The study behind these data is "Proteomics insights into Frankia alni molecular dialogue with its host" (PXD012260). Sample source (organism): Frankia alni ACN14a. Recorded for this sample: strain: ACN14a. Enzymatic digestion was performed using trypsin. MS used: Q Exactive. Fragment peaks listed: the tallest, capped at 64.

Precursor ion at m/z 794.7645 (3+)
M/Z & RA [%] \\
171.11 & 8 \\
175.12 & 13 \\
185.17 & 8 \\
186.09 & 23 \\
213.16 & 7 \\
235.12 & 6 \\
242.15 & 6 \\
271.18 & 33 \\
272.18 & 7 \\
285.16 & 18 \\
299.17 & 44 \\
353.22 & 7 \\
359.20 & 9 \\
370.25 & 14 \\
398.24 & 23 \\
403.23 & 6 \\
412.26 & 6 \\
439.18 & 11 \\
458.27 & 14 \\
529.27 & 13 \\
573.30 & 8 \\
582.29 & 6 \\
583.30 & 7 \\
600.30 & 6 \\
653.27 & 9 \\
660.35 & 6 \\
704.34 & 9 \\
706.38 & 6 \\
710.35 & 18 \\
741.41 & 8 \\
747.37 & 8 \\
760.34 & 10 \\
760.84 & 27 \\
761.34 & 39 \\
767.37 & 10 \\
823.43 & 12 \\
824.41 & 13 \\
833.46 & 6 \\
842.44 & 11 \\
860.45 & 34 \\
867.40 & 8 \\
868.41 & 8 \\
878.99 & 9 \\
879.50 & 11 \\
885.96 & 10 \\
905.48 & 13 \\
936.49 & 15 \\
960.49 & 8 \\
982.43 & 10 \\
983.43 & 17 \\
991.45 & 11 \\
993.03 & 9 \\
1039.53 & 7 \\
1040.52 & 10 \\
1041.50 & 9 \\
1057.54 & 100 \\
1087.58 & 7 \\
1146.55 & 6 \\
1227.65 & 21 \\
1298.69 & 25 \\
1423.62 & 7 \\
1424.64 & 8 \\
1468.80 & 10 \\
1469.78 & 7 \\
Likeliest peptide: GGAIVLTSSGAGLAGIPHLGAYNASK (0.99)
Calculated monoisotopic mass: 2381.2703 Da
Mass error: +0.6 ppm
Bonds covered: 14 of 25
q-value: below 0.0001
From protein: Carveol dehydrogenase ((+)-trans-carveol dehydrogenase) (CDH) (FRAAL3298, Q0RKL5)
Location: 148-173
Species: Frankia alni
Order not shown by the fragments: G1-A3, S9-A11, G12-L13, G15-I16, G20-A21, Y22-K26
Fragment annotation: y5 at 582.29, y7 at 710.35, y8 at 823.43, y9 at 960.49, y10 at 1057.54, y10++ at 529.27, y12 at 1227.65, y13 at 1298.69, y15 at 1468.80, y18++ at 842.44, y19++ at 885.96, y20++ at 936.49, y21++ at 993.03, b3 at 186.09, b4 at 299.17, b5 at 398.24, y10-H2O at 1039.53, y10-NH3 at 1040.52, a4 at 271.18, int(GL) at 171.11, int(IV-CO) at 185.17, int(IV) at 213.16, int(PH) at 235.12, int(GAI) at 242.15